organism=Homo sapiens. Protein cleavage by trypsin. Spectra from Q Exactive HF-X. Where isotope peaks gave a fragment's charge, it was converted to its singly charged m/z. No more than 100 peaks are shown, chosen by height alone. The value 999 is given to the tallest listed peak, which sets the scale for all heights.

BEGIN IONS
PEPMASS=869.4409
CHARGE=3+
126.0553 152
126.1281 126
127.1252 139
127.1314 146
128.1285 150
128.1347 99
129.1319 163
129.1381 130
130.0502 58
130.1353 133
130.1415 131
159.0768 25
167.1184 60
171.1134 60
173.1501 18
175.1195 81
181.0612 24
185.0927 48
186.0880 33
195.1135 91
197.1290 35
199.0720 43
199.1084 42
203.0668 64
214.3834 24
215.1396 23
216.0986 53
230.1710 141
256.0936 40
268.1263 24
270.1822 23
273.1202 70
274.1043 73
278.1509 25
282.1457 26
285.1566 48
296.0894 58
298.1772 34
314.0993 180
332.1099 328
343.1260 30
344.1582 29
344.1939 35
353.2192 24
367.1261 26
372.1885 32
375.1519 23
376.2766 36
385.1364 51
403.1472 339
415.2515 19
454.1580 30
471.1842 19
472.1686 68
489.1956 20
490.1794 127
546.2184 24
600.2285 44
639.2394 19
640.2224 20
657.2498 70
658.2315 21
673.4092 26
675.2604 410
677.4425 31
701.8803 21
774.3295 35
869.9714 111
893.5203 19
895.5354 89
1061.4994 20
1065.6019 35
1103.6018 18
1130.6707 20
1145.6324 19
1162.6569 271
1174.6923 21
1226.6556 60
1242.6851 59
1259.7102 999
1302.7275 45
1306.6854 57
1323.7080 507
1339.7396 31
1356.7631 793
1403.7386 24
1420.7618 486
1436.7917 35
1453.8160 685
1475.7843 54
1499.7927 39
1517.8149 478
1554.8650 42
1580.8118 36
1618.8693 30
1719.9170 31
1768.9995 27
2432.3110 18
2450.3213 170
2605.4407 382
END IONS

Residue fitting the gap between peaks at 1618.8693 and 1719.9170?
The spacing of 101.0477 matches threonine (T), whose residue mass is 101.0477.

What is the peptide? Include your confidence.
[Acetyl]-SSDASQGVITTPPPPSM[Oxidation]PHK[TMT6plex]ER (99%)

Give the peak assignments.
[(1259.7102, "y9-CH4SO"), (1356.7631, "y10-CH4SO"), (1453.8160, "y11-CH4SO"), (1323.7080, "y9"), (1420.7618, "y10"), (1517.8149, "y11"), (675.2604, "b7"), (403.1472, "b4"), (332.1099, "b3"), (1162.6569, "y8-CH4SO"), (314.0993, "b3-H2O"), (129.1319, "tag reporter"), (128.1285, "tag reporter"), (127.1314, "tag reporter"), (230.1710, "tag ion"), (127.1252, "tag reporter"), (130.1353, "tag reporter"), (130.1415, "tag reporter"), (129.1381, "tag reporter"), (490.1794, "b5"), (126.1281, "tag reporter"), (128.1347, "tag reporter"), (895.5354, "y5"), (175.1195, "y1"), (274.1043, "int. SDA"), (657.2498, "b7-H2O"), (273.1202, "int. SQG"), (472.1686, "b5-H2O"), (1226.6556, "y8"), (1306.6854, "y9-NH3"), (385.1364, "b4-H2O"), (285.1566, "int. QGV"), (600.2285, "b6-H2O"), (199.0720, "b2-H2O"), (1554.8650, "y12-CH4SO"), (256.0936, "int. SDA-H2O"), (1499.7927, "y11-H2O"), (1065.6019, "y7-CH4SO"), (774.3295, "b8"), (372.1885, "int. SQGV"), (1719.9170, "y13"), (1618.8693, "y12"), (344.1582, "int. ASQG"), (1768.9995, "y14-CH4SO"), (282.1457, "int. PPS"), (1403.7386, "y10-NH3"), (270.1822, "int. GVI"), (375.1519, "a4"), (701.8803, "y10-H2O^2"), (658.2315, "b7-NH3")]

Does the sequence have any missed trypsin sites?
The sequence shows 1: after K20.

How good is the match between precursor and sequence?
Against the calculated m/z of 869.4409, the error is 0.0 ppm.